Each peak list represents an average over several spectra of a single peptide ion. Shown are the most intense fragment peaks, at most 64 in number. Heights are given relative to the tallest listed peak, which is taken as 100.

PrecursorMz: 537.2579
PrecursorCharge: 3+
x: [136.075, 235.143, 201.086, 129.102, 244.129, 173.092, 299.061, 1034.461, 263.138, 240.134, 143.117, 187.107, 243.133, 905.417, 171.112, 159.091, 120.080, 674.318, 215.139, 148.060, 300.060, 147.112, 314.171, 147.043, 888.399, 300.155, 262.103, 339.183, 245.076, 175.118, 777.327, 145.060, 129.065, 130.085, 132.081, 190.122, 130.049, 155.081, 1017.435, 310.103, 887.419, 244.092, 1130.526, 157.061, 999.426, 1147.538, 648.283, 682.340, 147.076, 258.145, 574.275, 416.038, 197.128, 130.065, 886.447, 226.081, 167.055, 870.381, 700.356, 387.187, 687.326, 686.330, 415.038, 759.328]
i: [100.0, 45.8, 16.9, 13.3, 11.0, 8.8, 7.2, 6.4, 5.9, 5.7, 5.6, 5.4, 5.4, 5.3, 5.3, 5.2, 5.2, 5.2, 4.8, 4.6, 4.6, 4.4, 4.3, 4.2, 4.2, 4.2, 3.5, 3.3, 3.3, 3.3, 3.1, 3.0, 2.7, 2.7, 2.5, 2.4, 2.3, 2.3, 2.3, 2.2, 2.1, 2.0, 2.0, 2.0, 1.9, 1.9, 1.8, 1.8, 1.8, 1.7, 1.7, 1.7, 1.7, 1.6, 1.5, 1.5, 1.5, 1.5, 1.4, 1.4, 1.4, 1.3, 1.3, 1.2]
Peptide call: YVAEIEKEKEENE
How sure: very high, 99%
Mods: none
Intensity explained: 71%
Cleavages seen: 8 of 12
Order not fixed by the main ion series: Y1-V2, A3-E4, K9-E11
Assignments: imm(Y) (136.075) | a2 (235.143) | internal AE (201.086) | internal AE-CO (173.092) | y8 (1034.461) | b2 (263.138) | internal EK-H2O (240.134) | internal VA-CO (143.117) | internal EI (243.133) | y7 (905.417) | internal VA (171.112) | y11^2 (674.318) | internal EI-CO (215.139) | y1 (148.060) | internal AEI (314.171) | y7-NH3 (888.399) | internal VAE (300.155) | y2 (262.103) | y2-NH3 (245.076) | y6 (777.327) | y1-H2O (130.049) | y8-NH3 (1017.435) | y2-H2O (244.092) | y9-NH3 (1130.526) | y9 (1147.538) | y5 (648.283) | internal EK (258.145) | y9^2 (574.275) | internal EKE (387.187) | b6-H2O (687.326)

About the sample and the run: Origin (species): Homo sapiens. Fragmentation | HCD.